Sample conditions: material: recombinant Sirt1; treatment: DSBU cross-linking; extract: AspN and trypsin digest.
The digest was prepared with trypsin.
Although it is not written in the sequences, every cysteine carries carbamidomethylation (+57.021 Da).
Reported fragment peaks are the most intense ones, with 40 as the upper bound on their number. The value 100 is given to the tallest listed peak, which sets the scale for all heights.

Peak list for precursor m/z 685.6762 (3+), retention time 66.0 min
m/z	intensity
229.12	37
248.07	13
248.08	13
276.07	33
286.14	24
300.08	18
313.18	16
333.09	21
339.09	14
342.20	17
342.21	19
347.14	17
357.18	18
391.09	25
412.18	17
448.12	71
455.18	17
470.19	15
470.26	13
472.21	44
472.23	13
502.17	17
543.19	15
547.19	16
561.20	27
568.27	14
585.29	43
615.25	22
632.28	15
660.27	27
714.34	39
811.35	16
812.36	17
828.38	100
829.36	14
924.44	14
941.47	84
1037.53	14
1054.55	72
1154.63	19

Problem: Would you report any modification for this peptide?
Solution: Negative.

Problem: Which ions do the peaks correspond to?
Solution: 472.21 y3 | 585.29 y4 | 714.34 y5 | 828.38 y6 | 941.47 y7 | 1054.55 y8 | 229.12 b2 | 342.21 b3 | 455.18 y3-NH3 | 568.27 y4-NH3 | 811.35 y6-NH3 | 924.44 y7-NH3 | 1037.53 y8-NH3 | 248.07 int. DC-CO | 276.07 int. DC | 286.14 int. LGD | 357.18 int. INE | 391.09 int. DCD | 448.12 int. GDCD | 470.26 int. IINE

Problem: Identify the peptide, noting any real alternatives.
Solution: VELLGDCDVIINELCHR
Confidence: 99%

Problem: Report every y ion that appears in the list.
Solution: y3, y4, y5, y6, y7 and y8.